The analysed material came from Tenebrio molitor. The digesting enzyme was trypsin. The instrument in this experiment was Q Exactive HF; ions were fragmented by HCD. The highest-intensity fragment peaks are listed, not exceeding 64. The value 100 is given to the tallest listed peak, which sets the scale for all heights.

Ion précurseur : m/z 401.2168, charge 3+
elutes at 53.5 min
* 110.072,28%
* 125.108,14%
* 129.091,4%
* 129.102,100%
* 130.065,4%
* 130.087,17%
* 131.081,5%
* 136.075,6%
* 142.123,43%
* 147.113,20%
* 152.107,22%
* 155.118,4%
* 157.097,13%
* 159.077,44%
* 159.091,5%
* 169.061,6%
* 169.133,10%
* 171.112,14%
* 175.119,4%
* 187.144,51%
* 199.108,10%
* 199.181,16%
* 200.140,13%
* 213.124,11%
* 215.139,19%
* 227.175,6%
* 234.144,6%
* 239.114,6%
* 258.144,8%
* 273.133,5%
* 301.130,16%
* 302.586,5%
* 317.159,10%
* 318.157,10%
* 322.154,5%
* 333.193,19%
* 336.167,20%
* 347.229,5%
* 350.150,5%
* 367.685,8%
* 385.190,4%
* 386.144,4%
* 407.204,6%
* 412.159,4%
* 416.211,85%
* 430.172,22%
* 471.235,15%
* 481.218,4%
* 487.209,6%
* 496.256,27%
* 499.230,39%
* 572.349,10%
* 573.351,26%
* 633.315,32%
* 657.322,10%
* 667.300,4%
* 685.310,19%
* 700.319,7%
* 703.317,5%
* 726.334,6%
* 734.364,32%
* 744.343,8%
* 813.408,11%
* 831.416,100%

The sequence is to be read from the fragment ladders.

Taking the precursor at m/z 401.2168 with its charge of 3+, we get a neutral mass of 1200.629 Da.

y ions: C-terminus first, starting mass water plus a proton (19.018):
y1 147.113: +128.095 = K
y2 333.193: +186.080 = W
y3 496.256: +163.063 = Y
y4 633.315: +137.059 = H
y5 734.364: +101.049 = T
y6 831.416: +97.052 = P
Going from the last y ion to the whole peptide (MH+): 370.22 = unidentified residues

Reading, N- to C-terminus: [370.22]PTHYWK (unresolved stretches are given as masses).

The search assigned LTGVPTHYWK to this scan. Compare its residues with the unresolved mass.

370.22: LTGV, 370.222 by calculation
The peptide's calculated mass is 1200.629 Da.

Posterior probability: 99%
Interpreted peaks: y1 147.113, y2 333.193, y3 496.256, y4 633.315, y4²⁺ 317.159, y5 734.364, y5²⁺ 367.685, y6 831.416, y6²⁺ 416.211, b2 215.139, y1-H2O 129.102, y1-NH3 130.087, y6-H2O 813.408, y6-H2O²⁺ 407.204, a2 187.144, internal TG-CO 131.081, internal GV 157.097, internal TG 159.077, internal PT-CO 171.112, internal PT 199.108, internal TH 239.114, internal TGV 258.144, internal HY-CO 273.133, internal HY 301.130, internal PTH-H2O 318.157, internal YW-CO 322.154, internal PTH 336.167, internal YW 350.150, internal HYW 487.209, internal PTHY 499.230, internal PTHYW 685.310, imm. H 110.072, imm. Y 136.075, imm. W 159.091